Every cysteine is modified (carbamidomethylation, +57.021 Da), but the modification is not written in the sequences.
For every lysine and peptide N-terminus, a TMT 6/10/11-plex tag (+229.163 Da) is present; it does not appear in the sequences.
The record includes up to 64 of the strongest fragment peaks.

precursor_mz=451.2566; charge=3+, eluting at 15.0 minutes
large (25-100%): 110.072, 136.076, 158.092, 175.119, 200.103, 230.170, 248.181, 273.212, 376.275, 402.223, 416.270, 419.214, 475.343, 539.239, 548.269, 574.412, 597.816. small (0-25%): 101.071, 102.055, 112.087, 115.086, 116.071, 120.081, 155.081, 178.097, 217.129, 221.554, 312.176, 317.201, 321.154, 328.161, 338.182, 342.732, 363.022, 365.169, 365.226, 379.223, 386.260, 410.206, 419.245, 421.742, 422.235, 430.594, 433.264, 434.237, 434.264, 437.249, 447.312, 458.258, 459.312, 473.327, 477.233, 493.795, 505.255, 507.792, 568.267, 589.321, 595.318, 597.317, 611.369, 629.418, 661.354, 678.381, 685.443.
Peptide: IREESAVYR (near certain)
Molecular formula: C56[13C]4H99N16[15N]O18
Calculated mass: 1350.7459 Da
Error: +1.6 ppm
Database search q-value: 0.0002
Peaks accounted for: 102.06 imm(E); 112.09 imm(R-NH3); 136.08 imm(Y); 158.09 y1-NH3; 175.12 y1; 230.17 intact tag; 321.15 y2-NH3; 338.18 y2; 379.22 b4^2; 437.25 y3; 458.26 b6^2; 505.26 y8^2; 507.79 b7^2; 589.32 b8^2; 595.32 y5; 611.37 b3-NH3

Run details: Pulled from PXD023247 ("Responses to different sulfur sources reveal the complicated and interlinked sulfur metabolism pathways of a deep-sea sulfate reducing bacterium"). Sample origin: Oceanidesulfovibrio marinus. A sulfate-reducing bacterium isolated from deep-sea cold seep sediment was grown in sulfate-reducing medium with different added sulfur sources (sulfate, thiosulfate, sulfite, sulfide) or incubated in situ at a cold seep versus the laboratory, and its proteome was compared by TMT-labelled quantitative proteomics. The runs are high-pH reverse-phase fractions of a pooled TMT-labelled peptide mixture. Sample conditions: run type: fraction series; strain: CS1; material: cells. Digestion: trypsin. For these measurements the instrument was Q Exactive Plus and fragmentation was done by HCD.